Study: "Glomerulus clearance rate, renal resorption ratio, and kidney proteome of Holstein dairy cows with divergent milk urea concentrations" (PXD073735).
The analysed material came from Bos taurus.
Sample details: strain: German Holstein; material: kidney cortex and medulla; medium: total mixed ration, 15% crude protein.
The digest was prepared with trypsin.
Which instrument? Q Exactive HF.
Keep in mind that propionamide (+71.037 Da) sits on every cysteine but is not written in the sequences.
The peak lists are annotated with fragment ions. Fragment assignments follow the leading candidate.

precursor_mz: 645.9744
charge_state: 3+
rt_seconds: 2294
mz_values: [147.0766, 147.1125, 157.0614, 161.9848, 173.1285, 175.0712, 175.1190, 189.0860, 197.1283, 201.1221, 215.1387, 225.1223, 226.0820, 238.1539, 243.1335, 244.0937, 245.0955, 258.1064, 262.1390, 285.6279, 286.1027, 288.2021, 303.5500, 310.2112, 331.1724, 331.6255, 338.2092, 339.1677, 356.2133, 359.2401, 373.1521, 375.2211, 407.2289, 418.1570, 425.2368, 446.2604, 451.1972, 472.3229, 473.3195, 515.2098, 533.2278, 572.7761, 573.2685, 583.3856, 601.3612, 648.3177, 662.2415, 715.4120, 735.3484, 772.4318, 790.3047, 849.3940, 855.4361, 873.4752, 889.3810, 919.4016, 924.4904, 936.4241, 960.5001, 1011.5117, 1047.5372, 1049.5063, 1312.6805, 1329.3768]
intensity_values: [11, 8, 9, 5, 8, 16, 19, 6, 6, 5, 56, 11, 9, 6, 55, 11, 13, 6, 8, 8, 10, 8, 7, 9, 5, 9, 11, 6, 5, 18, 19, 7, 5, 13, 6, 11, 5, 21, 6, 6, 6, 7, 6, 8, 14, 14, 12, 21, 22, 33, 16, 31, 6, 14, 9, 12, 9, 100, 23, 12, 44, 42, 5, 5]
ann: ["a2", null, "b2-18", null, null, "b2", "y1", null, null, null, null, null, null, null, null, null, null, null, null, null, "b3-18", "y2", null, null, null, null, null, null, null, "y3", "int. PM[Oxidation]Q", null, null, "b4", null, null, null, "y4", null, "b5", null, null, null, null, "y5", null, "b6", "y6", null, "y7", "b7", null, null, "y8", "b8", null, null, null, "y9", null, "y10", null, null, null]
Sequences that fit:
* SSENPM[Oxidation]QVSSTGNELAIR, 99%
Formula: C77H130N24O32S | Precursor error: +0.5 ppm | Intensity explained: 36% | Source protein: Cubilin (CUBN, F1MKV7) | Position in protein: 1467-1484 | Taxon: Bos taurus